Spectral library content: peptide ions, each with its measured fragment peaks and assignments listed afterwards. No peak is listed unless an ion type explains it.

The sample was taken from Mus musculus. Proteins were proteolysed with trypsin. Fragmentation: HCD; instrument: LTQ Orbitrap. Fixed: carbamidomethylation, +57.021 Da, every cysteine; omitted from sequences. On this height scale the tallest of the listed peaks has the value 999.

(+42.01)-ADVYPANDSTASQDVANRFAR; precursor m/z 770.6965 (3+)
136.076: I = 123 (Imm-Y)
141.103: I = 110 (internal PA-CO)
169.097: I = 130 (internal PA)
175.119: I = 189 (y1)
229.082: I = 391 (b2)
283.140: I = 95 (internal PAN)
300.156: I = 416 (a3)
328.151: I = 407 (b3)
393.225: I = 70 (y3)
398.167: I = 147 (internal PAND)
417.241: I = 161 (y7++)
617.821: I = 58 (y11++)
646.342: I = 67 (y5-NH3)
668.345: I = 72 (y12++)
703.352: I = 56 (y13-NH3++)
711.859: I = 599 (y13++)
717.380: I = 109 (y6-NH3)
816.451: I = 121 (y7-NH3)
817.884: I = 47 (y15-NH3++)
826.395: I = 169 (y15++)
833.474: I = 200 (y7)
861.911: I = 213 (y16++)
901.436: I = 75 (y17-H2O++)
901.929: I = 215 (y17-NH3++)
910.439: I = 999 (y17++)
931.474: I = 100 (y8-NH3)
983.460: I = 77 (y18-NH3++)
991.971: I = 230 (y18++)
1059.533: I = 59 (y9-NH3)
1146.567: I = 148 (y10-NH3)
1217.604: I = 88 (y11-NH3)
1318.656: I = 46 (y12-NH3)
1405.676: I = 54 (y13-NH3)
Confidence in the match: 99%

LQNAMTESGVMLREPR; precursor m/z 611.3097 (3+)
158.092: I = 123 (y1-NH3)
175.119: I = 476 (y1)
186.086: I = 114 (internal NA)
225.122: I = 123 (b2-NH3)
242.150: I = 283 (b2)
255.145: I = 117 (y2-NH3)
272.172: I = 956 (y2)
522.788: I = 235 (y9++)
587.309: I = 123 (y10++)
637.830: I = 281 (y11++)
703.346: I = 235 (y12++)
738.868: I = 270 (y13++)
784.412: I = 111 (y6-NH3)
787.376: I = 165 (y14-NH3++)
795.891: I = 999 (y14++)
851.406: I = 302 (y15-NH3++)
940.503: I = 125 (y8-NH3)
1027.527: I = 171 (y9-NH3)
1156.579: I = 99 (y10-NH3)
Confidence in the match: 99%

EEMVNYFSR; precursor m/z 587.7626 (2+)
120.081: I = 999 (Imm-F)
136.075: I = 294 (Imm-Y)
158.092: I = 237 (y1-NH3)
175.119: I = 808 (y1)
231.097: I = 195 (a2)
241.081: I = 122 (b2-H2O)
259.093: I = 186 (b2)
572.284: I = 246 (y4)
686.327: I = 469 (y5)
785.389: I = 340 (y6)
916.438: I = 251 (y7)
Confidence in the match: 99%

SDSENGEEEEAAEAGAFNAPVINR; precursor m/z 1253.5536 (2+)
175.119: I = 329 (y1)
187.070: I = 85 (internal GE)
197.128: I = 122 (internal PV)
199.070: I = 98 (internal SE-H2O)
203.065: I = 93 (b2)
217.081: I = 107 (internal SE)
241.082: I = 129 (internal EE-H2O)
259.092: I = 136 (internal EE)
272.136: I = 165 (y2-NH3)
289.163: I = 213 (y2)
301.113: I = 144 (internal ENG)
385.217: I = 103 (y3-NH3)
401.130: I = 91 (b4-H2O)
402.246: I = 239 (y3)
516.158: I = 91 (b5-NH3)
573.181: I = 116 (b6-NH3)
581.342: I = 220 (y5-NH3)
598.367: I = 986 (y5)
669.406: I = 417 (y6)
783.445: I = 338 (y7)
930.516: I = 425 (y8)
1001.557: I = 215 (y9)
1058.575: I = 834 (y10)
1129.612: I = 999 (y11)
1240.640: I = 76 (y12-H2O)
1258.657: I = 594 (y12)
1329.691: I = 639 (y13)
1400.732: I = 474 (y14)
1511.763: I = 76 (y15-H2O)
1529.777: I = 199 (y15)
1658.811: I = 177 (y16)
1787.846: I = 77 (y17)
Confidence in the match: 99%

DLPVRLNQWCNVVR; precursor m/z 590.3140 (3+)
158.092: I = 36 (y1-NH3)
159.092: I = 137 (Imm-W)
175.119: I = 203 (y1)
201.124: I = 545 (a2)
229.118: I = 47 (b2)
274.186: I = 44 (y2)
374.149: I = 30 (internal CNV)
425.241: I = 48 (b4)
487.300: I = 117 (y4)
580.356: I = 67 (internal PVRLN)
647.329: I = 252 (y5)
672.853: I = 46 (y10++)
708.418: I = 141 (internal PVRLNQ)
713.870: I = 41 (y11-NH3++)
722.383: I = 92 (y11++)
762.403: I = 139 (y12-NH3++)
770.912: I = 999 (y12++)
833.410: I = 108 (y6)
1075.519: I = 34 (y8)
Confidence in the match: 99%